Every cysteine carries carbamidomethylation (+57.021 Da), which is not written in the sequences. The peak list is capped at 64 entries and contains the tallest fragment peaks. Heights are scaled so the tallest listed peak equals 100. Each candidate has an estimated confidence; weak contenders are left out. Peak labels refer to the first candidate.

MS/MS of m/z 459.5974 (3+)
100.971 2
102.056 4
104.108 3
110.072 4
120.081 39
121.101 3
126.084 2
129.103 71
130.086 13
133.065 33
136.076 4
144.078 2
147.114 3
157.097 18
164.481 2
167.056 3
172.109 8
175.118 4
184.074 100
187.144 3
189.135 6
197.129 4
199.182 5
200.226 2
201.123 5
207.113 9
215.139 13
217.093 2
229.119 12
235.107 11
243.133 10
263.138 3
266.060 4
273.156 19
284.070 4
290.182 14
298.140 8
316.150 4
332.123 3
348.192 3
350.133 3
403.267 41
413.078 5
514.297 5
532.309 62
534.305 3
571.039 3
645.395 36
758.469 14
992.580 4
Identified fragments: 189.14 = y1 +R(me), 290.18 = y2 +T, 403.27 = y3 +I, 532.31 = y4 +E, 645.40 = y5 +I, 758.47 = y6 +L, 992.58 = y8 +SF, 157.10 = b2 +GV, 172.11 = y1-NH3, 273.16 = y2-NH3, 514.30 = y4-H2O, 129.10 = a2, 187.14 = int(IT-CO), 197.13 = int(IT-H2O), 201.12 = int(LD-CO), 207.11 = int(SF-CO), 215.14 = int(IT), 229.12 = int(LD), 235.11 = int(SF), 243.13 = int(IE), 298.14 = int(LDS-H2O), 316.15 = int(LDS), 332.12 = int(DSF-H2O), 348.19 = int(SFL), 350.13 = int(DSF), 102.06 = immonium E, 120.08 = immonium F
Top hit: GVLDSFLIEITR(me), highly likely
Mods: methylation on R12; Calculated monoisotopic mass: 1375.7711 Da; Precursor error: -0.5 ppm; Bond coverage: 8 of 11; Protein: 6-phosphogluconate dehydrogenase, decarboxylating (ppm-2, Q7SFZ4); Measured neutral mass: 1375.770 Da; Stretches of unproven order: G1-V2, L3-D4, S5-F6

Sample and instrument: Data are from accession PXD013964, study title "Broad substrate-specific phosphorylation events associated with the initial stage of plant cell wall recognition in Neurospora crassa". The sample derives from Neurospora crassa. Sample conditions: strain: FGSC 2489; genotype: wild type; medium: Vogel's salts, pre-grown on 2% sucrose; treatment: D-galacturonic acid + L-rhamnose; dose: 1 mM each; time: 2 minute. Protease: trypsin. Instrument = Q Exactive.